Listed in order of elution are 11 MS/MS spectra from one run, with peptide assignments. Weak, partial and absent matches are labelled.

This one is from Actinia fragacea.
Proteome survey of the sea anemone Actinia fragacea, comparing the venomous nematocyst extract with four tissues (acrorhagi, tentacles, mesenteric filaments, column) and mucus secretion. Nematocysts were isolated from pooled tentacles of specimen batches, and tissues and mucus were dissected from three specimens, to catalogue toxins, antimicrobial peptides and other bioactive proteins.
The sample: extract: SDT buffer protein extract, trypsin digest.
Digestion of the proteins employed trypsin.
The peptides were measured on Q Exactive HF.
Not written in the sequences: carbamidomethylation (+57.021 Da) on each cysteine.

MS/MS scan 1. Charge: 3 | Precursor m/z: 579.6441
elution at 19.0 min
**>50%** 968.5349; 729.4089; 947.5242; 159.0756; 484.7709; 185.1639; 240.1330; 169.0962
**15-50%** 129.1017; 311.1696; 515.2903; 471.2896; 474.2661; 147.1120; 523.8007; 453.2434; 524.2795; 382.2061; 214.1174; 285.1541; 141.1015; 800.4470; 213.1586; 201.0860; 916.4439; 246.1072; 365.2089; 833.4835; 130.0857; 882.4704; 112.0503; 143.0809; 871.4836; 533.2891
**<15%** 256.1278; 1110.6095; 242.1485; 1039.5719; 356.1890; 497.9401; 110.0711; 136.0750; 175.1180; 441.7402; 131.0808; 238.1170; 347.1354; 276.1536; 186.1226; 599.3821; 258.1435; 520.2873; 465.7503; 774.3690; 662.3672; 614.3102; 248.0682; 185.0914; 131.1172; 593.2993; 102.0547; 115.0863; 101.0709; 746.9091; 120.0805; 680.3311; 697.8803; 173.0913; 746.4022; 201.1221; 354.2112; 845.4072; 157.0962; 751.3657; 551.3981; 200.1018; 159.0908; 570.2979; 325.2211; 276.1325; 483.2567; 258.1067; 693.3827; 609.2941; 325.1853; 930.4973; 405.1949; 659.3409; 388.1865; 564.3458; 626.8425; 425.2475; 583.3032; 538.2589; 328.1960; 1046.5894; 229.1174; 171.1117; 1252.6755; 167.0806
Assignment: TDAPAAAPAPAAPVKEEK picked at isotope +3
Estimated probability: 98%
Modified residues: none
Calculated monoisotopic mass: 1732.8996 Da
Source protein: Elongation factor 1-delta-like isoform X1 (LOC116290423, A0A6P8HL25)
Annotation:
147.11	y1
276.15	y2
405.19	y3
533.29	y4
729.41	y6
365.21	y6++
800.45	y7
871.48	y8
968.53	y9
484.77	y9++
1039.57	y10
520.29	y10++
129.10	y1-H2O
130.09	y1-NH3
258.14	y2-H2O
845.41	b10-H2O
916.44	b11-H2O
214.12	int. AAA
240.13	int. APA
311.17	int. APAA
325.22	int. PVK
564.35	int. PAAPVK
583.30	int. PVKEE
102.05	E immonium

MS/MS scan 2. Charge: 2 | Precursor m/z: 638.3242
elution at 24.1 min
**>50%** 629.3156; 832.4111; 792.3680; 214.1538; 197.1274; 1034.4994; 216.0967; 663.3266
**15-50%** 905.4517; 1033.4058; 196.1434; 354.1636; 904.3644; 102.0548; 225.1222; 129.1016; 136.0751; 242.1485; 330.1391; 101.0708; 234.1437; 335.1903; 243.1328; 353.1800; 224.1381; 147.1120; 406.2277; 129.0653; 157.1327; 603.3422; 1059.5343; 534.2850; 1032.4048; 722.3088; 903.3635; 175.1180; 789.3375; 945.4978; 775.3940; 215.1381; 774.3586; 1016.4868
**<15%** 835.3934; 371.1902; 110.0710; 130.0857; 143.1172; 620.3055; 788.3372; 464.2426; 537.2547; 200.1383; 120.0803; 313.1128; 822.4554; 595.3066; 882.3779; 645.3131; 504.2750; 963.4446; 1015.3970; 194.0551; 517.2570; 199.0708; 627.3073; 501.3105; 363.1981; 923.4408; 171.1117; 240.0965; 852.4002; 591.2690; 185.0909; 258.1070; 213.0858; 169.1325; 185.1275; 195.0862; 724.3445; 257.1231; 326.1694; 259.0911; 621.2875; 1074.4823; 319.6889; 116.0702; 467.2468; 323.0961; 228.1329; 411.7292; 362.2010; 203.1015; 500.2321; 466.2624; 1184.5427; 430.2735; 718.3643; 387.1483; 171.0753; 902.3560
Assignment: not identified

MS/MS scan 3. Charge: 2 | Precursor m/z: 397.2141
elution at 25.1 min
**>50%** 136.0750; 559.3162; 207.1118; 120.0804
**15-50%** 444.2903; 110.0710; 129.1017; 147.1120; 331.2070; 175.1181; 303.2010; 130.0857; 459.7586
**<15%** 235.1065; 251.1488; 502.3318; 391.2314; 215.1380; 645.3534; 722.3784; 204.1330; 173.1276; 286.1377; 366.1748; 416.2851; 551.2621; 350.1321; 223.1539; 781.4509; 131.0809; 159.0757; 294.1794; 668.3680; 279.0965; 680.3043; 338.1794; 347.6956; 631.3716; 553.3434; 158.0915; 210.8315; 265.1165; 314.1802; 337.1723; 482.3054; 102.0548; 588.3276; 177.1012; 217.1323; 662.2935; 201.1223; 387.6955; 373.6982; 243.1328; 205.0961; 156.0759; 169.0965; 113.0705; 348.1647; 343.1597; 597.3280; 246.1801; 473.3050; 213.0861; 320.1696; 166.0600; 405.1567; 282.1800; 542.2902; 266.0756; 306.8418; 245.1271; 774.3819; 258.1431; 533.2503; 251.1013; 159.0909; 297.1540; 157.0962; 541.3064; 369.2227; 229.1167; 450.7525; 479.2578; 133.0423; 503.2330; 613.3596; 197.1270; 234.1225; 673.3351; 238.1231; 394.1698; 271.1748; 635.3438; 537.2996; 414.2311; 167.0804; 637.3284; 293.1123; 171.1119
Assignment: AYDLGVR
Estimated probability: 98%
Modified residues: none
Calculated monoisotopic mass: 792.4130 Da
Source protein: Betaine--homocysteine S-methyltransferase 1-like isoform X1 (LOC116297504, A0A6P8I1E8)
Cleavage: one end was not made by the enzyme
Annotation:
175.12	y1
331.21	y3
444.29	y4
559.32	y5
722.38	y6
235.11	b2
350.13	b3
158.09	y1-NH3
314.18	y3-NH3
541.31	y5-H2O
542.29	y5-NH3
207.11	a2
129.10	int. GV-CO
157.10	int. GV
171.11	int. LG
201.12	int. DL-CO
229.12	int. DL
251.10	int. YD-CO
279.10	int. YD
286.14	int. DLG
136.08	Y immonium

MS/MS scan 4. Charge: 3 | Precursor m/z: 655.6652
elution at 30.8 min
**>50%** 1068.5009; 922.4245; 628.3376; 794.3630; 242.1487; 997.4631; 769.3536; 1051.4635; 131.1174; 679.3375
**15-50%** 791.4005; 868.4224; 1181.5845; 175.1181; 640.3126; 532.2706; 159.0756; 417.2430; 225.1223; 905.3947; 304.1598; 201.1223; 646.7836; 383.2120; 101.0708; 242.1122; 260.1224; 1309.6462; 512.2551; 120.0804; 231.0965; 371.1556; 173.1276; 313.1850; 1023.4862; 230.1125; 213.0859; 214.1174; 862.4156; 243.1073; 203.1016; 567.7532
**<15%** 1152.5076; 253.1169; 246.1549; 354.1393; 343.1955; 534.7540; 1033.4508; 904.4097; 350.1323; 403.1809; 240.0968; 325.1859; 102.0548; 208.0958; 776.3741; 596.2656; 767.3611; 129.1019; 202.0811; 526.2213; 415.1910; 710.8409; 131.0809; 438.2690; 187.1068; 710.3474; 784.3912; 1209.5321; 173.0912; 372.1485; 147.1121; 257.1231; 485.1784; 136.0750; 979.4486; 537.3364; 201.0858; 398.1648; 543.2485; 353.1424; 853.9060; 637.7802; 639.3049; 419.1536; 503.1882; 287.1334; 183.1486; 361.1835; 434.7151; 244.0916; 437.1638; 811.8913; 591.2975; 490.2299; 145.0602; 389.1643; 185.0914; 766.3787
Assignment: LQTANQQLAEVEQEHAR
Estimated probability: 99%
Modified residues: none
Calculated monoisotopic mass: 1963.9712 Da
Source protein: Rootletin-like isoform X1 (LOC116290534, A0A6P8HCS5)
Cleavage: one end was not made by the enzyme
Annotation:
175.12	y1
246.15	y2
383.21	y3
512.26	y4
640.31	y5
769.35	y6
868.42	y7
434.72	y7++
997.46	y8
1068.50	y9
534.75	y9++
1181.58	y10
591.30	y10++
1309.65	y11
776.37	y13++
811.89	y14++
862.42	y15++
242.15	b2
343.20	b3
784.39	b7
979.45	y8-H2O
490.23	y8-H2O++
710.35	y12-H2O++
710.84	y12-NH3++
853.91	y15-NH3++
225.12	b2-NH3
325.19	b3-H2O
639.30	b6-NH3
766.38	b7-H2O
767.36	b7-NH3
287.13	int. TAN
313.19	int. QLA
415.19	int. QTAN
101.07	Q immonium
102.05	E immonium

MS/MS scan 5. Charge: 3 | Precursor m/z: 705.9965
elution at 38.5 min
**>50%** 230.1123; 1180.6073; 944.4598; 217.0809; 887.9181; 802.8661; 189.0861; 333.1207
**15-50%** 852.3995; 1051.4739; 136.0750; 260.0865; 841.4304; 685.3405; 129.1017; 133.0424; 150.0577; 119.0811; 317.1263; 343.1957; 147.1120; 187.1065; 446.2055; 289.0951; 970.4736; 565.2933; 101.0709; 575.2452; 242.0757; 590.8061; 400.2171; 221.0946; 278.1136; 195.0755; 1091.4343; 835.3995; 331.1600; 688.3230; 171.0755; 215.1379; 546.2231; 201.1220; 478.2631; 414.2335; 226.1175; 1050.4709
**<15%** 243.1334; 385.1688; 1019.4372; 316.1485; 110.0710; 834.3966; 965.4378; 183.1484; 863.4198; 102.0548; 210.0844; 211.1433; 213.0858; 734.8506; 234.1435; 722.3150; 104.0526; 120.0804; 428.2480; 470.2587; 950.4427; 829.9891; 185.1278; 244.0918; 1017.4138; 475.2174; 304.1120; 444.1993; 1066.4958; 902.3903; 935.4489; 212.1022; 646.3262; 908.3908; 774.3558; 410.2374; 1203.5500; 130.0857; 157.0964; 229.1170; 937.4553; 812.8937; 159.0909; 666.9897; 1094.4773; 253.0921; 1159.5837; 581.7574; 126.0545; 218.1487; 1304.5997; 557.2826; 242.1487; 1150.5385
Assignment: SESSTGVCQPLEGVGALCHK
Estimated probability: 99%
Modified residues: only the fixed ones
Calculated monoisotopic mass: 2114.9725 Da
Source protein: Alanine--glyoxylate aminotransferase (LOC116300507, A0A6P8I9I0)
Cleavage: one end was not made by the enzyme
Annotation:
147.11	y1
444.20	y3
557.28	y4
685.34	y6
841.43	y8
970.47	y9
1180.61	y11
590.81	y11++
734.85	y13++
812.89	y15++
863.42	y16++
950.44	y18++
217.08	b2
304.11	b3
129.10	y1-H2O
130.09	y1-NH3
646.33	y12-NH3++
189.09	a2
242.15	int. GAL
317.13	int. GVC
101.07	Q immonium
102.05	E immonium
110.07	H immonium
133.04	C(cam) immonium

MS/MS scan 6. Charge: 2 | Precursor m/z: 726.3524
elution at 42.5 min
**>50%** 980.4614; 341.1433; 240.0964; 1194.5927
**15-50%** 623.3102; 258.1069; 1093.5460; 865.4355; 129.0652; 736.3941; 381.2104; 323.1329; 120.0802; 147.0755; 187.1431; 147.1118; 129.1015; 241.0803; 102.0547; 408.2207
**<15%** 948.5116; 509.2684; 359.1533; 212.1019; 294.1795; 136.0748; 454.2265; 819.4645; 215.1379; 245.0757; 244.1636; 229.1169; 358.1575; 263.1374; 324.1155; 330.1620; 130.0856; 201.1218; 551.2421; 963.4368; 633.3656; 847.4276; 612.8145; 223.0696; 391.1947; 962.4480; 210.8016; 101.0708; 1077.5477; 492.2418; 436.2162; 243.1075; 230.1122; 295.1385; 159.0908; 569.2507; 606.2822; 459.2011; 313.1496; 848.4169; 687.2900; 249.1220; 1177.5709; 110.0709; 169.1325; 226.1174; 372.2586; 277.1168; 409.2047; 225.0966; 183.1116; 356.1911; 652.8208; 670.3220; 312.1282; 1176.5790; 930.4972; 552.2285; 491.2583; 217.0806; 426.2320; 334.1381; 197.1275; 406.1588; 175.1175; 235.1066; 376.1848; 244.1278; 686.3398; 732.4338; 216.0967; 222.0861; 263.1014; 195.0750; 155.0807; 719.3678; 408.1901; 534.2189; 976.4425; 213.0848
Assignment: EQTLDEINQSFK
Estimated probability: 99%
Modified residues: none
Calculated monoisotopic mass: 1450.6940 Da
Source protein: Allograft inflammatory factor 1-like isoform X1 (LOC116296482, A0A6P8I5U8)
Cleavage: one end was not made by the enzyme
Annotation:
147.11	y1
294.18	y2
381.21	y3
509.27	y4
623.31	y5
736.39	y6
865.44	y7
980.46	y8
1093.55	y9
1194.59	y10
258.11	b2
359.15	b3
129.10	y1-H2O
130.09	y1-NH3
491.26	y4-H2O
492.24	y4-NH3
606.28	y5-NH3
719.37	y6-NH3
847.43	y7-H2O
848.42	y7-NH3
962.45	y8-H2O
963.44	y8-NH3
1176.58	y10-H2O
1177.57	y10-NH3
652.82	y11-H2O++
240.10	b2-H2O
241.08	b2-NH3
341.14	b3-H2O
454.23	b4-H2O
569.25	b5-H2O
102.05	a1
230.11	a2
187.14	int. TL-CO
197.13	int. TL-H2O
201.12	int. LD-CO
215.14	int. TL
216.10	int. QS
217.08	int. DE-CO
229.12	int. LD
235.11	int. SF
243.11	int. NQ
245.08	int. DE
330.16	int. TLD
356.19	int. INQ
358.16	int. LDE
101.07	Q immonium
120.08	F immonium

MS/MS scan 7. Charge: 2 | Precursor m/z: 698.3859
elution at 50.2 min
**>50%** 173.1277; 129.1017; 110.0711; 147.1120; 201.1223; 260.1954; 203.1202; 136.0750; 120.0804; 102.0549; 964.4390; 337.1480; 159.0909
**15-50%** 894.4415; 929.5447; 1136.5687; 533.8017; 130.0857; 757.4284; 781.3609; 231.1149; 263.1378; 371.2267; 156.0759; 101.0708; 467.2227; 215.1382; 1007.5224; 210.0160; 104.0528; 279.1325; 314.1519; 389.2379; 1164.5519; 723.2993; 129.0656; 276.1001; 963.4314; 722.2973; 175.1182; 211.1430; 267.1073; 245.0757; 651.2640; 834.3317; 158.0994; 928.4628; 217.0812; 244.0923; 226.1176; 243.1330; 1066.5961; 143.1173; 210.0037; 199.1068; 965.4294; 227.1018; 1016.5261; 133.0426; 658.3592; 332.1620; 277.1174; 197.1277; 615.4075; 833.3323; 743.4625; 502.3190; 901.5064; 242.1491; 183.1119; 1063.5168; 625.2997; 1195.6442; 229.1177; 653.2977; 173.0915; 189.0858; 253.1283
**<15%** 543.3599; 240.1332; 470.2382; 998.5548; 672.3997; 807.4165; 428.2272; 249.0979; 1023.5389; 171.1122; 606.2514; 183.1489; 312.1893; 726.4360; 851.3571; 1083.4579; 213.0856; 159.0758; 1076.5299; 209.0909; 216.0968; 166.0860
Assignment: SIEHWQLIELK
Estimated probability: 99%
Modified residues: none
Calculated monoisotopic mass: 1394.7558 Da
Source protein: Golgi apparatus protein 1-like isoform X1 (LOC116292546, A0A6P8HIS0)
Cleavage: one end was not made by the enzyme
Annotation:
147.11	y1
260.20	y2
389.24	y3
502.32	y4
615.41	y5
743.46	y6
929.54	y7
1066.60	y8
533.80	y8++
1195.64	y9
201.12	b2
467.22	b4
653.30	b5
781.36	b6
894.44	b7
1007.52	b8
1136.57	b9
129.10	y1-H2O
130.09	y1-NH3
371.23	y3-H2O
726.44	y6-NH3
183.11	b2-H2O
173.13	a2
428.23	int. WQL
101.07	Q immonium
102.05	E immonium
110.07	H immonium
159.09	W immonium

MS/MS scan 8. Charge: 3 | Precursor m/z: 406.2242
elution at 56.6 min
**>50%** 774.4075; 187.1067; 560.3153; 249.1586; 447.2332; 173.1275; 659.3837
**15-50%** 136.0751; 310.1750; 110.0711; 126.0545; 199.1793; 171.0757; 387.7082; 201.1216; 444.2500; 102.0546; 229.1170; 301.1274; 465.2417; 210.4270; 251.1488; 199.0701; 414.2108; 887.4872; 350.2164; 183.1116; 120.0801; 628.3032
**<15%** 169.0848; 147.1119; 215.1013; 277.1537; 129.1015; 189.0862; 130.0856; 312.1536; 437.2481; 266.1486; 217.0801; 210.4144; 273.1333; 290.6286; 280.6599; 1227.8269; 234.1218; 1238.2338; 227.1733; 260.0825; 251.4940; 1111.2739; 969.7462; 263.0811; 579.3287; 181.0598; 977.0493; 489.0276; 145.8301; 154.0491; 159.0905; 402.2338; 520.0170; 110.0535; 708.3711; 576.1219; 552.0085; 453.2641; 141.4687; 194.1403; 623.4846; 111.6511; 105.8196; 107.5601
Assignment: ESLLDVLHYK
Estimated probability: 99%
Modified residues: none
Calculated monoisotopic mass: 1215.6499 Da
Source protein: Tight junction protein ZO-1-like isoform X1 (LOC116307187, A0A6P8J083)
Cleavage: one end was not made by the enzyme
Annotation:
147.11	y1
310.18	y2
447.23	y3
560.32	y4
280.66	y4++
659.38	y5
774.41	y6
387.71	y6++
887.49	y7
444.25	y7++
217.08	b2
129.10	y1-H2O
130.09	y1-NH3
199.07	b2-H2O
312.15	b3-H2O
102.05	a1
189.09	a2
173.13	int. SL-CO
183.11	int. SL-H2O
187.11	int. DV-CO
199.18	int. LL-CO
201.12	int. SL
215.10	int. DV
227.17	int. LL
229.12	int. LD
251.15	int. LH
273.13	int. HY-CO
301.13	int. HY
350.22	int. VLH
414.21	int. LHY
465.24	int. DVLH
110.07	H immonium
136.08	Y immonium

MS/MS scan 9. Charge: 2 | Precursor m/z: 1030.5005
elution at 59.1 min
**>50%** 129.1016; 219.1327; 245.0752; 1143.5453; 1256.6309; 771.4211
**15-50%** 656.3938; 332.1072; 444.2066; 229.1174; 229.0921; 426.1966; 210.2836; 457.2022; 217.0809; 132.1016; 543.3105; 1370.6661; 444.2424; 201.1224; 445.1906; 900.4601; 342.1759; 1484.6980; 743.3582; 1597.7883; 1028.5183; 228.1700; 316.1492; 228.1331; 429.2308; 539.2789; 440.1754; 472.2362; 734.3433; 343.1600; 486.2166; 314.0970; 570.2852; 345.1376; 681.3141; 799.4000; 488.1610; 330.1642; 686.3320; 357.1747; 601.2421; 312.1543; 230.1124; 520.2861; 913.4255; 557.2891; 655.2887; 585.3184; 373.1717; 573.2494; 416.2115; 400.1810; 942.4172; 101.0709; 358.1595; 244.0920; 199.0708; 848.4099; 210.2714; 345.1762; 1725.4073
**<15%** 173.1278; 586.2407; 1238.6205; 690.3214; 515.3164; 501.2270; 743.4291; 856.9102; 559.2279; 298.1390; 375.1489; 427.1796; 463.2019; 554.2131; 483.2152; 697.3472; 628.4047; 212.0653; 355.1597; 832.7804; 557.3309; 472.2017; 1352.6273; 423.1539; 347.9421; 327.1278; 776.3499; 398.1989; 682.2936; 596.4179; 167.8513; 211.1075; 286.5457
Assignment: VKSEVLDEQDINNLDESL
Estimated probability: 99%
Modified residues: none
Calculated monoisotopic mass: 2058.9957 Da
Source protein: Gelsolin-like protein 1 (LOC116300251, A0A6P8IEX9)
Cleavage: one end was not made by the enzyme
Annotation:
132.10	y1
219.13	y2
463.20	y4
690.32	y6
228.17	b2
444.24	b4
543.31	b5
656.39	b6
771.42	b7
900.46	b8
1028.52	b9
1143.55	b10
1256.63	b11
1370.67	b12
1484.70	b13
1597.79	b14
799.40	b14++
856.91	b15++
201.12	y2-H2O
330.16	y3-H2O
445.19	y4-H2O
1238.62	b11-H2O
734.34	b13-NH3++
848.41	b15-NH3++
515.32	a5
743.43	a7
298.14	int. SEV-H2O
314.10	int. DES-H2O
316.15	int. SEV
332.11	int. DES
342.18	int. INN
343.16	int. DIN
345.18	int. KSE
357.17	int. QDI
358.16	int. LDE
429.23	int. SEVL
457.20	int. DINN
472.20	int. NLDE
486.22	int. LDEQ
488.16	int. DEQD
101.07	Q immonium

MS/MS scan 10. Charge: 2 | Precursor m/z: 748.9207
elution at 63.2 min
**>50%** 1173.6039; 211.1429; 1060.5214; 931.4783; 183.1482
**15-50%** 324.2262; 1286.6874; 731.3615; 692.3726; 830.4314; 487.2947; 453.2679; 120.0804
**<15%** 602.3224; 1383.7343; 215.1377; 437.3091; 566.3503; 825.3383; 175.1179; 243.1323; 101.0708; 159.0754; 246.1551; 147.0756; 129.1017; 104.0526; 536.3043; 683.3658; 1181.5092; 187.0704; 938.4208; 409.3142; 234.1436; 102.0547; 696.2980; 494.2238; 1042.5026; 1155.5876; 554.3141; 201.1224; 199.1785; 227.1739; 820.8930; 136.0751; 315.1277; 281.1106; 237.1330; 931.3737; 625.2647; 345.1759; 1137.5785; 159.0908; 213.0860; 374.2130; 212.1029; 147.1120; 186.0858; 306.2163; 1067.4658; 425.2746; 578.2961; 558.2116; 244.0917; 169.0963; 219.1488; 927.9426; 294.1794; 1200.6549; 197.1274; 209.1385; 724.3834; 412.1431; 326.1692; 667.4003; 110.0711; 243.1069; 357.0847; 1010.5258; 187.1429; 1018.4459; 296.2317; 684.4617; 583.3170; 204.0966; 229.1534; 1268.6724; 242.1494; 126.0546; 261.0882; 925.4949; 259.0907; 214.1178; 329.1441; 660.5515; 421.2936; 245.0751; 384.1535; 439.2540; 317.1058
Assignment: IPILETVEDIQAR
Estimated probability: 99%
Modified residues: none
Calculated monoisotopic mass: 1495.8246 Da
Source protein: Spectrin alpha chain, non-erythrocytic 1-like (LOC116308157, A0A6P8J9G7)
Cleavage: one end was not made by the enzyme
Annotation:
175.12	y1
246.16	y2
374.21	y3
487.29	y4
602.32	y5
731.36	y6
830.43	y7
931.48	y8
1060.52	y9
1173.60	y10
1286.69	y11
1383.73	y12
692.37	y12++
211.14	b2
324.23	b3
437.31	b4
566.35	b5
667.40	b6
1010.53	b9
1042.50	y9-H2O
1155.59	y10-H2O
578.30	y10-H2O++
1268.67	y11-H2O
683.37	y12-H2O++
306.22	b3-H2O
183.15	a2
296.23	a3
409.31	a4
199.18	int. IL-CO
201.12	int. TV
215.14	int. LE-CO
227.17	int. IL
242.15	int. IQ
243.13	int. LE
245.08	int. ED
453.27	int. PILE
554.31	int. PILET
101.07	Q immonium
102.05	E immonium

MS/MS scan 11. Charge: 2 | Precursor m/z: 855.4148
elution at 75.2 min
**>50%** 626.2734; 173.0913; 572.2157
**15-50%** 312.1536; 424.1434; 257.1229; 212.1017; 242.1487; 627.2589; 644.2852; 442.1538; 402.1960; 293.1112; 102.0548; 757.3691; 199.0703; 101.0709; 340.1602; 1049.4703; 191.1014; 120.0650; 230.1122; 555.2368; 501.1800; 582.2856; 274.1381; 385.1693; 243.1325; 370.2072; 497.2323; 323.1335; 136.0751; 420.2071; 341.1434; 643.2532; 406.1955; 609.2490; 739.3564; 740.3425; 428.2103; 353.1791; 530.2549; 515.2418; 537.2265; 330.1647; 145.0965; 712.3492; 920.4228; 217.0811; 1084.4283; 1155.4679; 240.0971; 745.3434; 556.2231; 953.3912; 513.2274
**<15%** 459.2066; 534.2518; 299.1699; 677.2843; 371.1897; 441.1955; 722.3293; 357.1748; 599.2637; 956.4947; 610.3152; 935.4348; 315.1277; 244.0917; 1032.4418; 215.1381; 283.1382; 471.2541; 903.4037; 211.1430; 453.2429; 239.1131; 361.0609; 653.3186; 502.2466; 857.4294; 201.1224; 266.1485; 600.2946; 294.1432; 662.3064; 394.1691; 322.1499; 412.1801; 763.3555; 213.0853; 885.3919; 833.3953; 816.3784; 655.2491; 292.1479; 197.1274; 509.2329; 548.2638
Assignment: ESLENALYELQQTAT
Estimated probability: 99%
Modified residues: none
Calculated monoisotopic mass: 1708.8156 Da
Source protein: Rootletin-like isoform X1 (LOC116290534, A0A6P8HCS5)
Cleavage: one end was not made by the enzyme
Annotation:
120.07	y1
191.10	y2
292.15	y3
420.21	y4
548.26	y5
217.08	b2
330.16	b3
459.21	b4
644.29	b6
757.37	b7
920.42	b8
1049.47	b9
173.09	y2-H2O
274.14	y3-H2O
402.20	y4-H2O
530.25	y5-H2O
935.43	y8-H2O
199.07	b2-H2O
312.15	b3-H2O
441.20	b4-H2O
555.24	b5-H2O
556.22	b5-NH3
626.27	b6-H2O
627.26	b6-NH3
739.36	b7-H2O
740.34	b7-NH3
903.40	b8-NH3
1032.44	b9-NH3
102.05	a1
299.17	int. NAL
315.13	int. ENA
353.18	int. ELQ-H2O
357.17	int. LEN
370.21	int. LQQ
371.19	int. ELQ
406.20	int. LYE
428.21	int. LENA
471.25	int. LQQT
534.25	int. YELQ
101.07	Q immonium
136.08	Y immonium